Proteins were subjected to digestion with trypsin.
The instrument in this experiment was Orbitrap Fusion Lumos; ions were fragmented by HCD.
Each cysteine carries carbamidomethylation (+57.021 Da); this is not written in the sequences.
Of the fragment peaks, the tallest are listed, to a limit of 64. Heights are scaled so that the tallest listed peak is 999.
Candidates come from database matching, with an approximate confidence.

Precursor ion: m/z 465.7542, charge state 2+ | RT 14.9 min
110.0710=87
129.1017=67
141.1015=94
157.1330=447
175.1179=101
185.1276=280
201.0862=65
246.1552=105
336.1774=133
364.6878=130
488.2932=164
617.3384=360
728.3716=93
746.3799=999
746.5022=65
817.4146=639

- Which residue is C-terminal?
  That is arginine (R).

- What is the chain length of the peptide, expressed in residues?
  The peptide is 7 residues long.

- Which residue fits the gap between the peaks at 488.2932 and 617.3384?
  The gap amounts to 129.0452; the matching residue is glutamate (E) at residue mass 129.0426.

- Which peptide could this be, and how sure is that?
    LAEEK(gg)AR - high, 99%

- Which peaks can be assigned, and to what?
  a2 157.13
y1 175.12
b2 185.13
internal AE 201.09
y2 246.16
y5-H2O 2+ 364.69
y3 488.29
y4 617.34
y5-H2O 728.37
y5 746.38
y6 817.41

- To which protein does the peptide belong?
  Troponin T, fast skeletal muscle (Tnnt3, Q9QZ47), residues 135 to 141; it is shared, with other genes numbering 2.